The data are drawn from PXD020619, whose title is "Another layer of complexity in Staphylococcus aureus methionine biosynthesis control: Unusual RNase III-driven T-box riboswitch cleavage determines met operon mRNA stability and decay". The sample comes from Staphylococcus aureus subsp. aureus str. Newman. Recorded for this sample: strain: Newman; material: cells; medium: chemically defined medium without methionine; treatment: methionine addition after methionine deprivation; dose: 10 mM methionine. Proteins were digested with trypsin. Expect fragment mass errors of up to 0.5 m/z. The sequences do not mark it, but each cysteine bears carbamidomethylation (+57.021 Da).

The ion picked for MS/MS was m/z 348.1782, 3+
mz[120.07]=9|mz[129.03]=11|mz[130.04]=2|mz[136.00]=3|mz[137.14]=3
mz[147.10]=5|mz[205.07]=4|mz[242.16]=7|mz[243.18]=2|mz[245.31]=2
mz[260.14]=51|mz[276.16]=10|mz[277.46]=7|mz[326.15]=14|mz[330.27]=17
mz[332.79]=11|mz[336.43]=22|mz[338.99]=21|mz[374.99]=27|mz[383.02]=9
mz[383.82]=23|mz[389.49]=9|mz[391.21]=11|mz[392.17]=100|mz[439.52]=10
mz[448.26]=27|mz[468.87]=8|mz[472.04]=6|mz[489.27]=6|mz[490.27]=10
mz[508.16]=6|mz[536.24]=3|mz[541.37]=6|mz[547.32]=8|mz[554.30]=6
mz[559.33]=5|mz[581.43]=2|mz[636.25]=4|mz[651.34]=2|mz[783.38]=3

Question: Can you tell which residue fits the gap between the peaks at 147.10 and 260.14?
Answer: Gap 113.04: leucine or isoleucine (L/I), residue mass 113.08.

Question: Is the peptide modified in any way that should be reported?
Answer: No, none to report.

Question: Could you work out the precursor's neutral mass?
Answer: M = (m/z − 1.00728) × 3 = 1041.513 Da.

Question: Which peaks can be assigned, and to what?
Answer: immonium F = 120.07, y1-H2O = 129.03, immonium Y = 136.00, y1 = 147.10, y2-H2O = 242.16, y4++ = 245.31, y2 = 260.14, b2 = 276.16, b4++ = 277.46, y3 or y6-H2O++ = 374.99, b6++ = 392.17, y7++ = 448.26, y4 = 489.27, b4-H2O = 536.24, b4 = 554.30, b6 = 783.38

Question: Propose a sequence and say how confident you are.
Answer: {"FKYDNDIK": 0.99}

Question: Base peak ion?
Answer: m/z 392.17, ion b6++, the first 6 residues (FKYDND), charge 2+.

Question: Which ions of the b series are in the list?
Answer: b2, b4 and b6.

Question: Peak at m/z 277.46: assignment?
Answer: m/z 277.46: b4++, the first 4 residues (FKYD), charge 2+.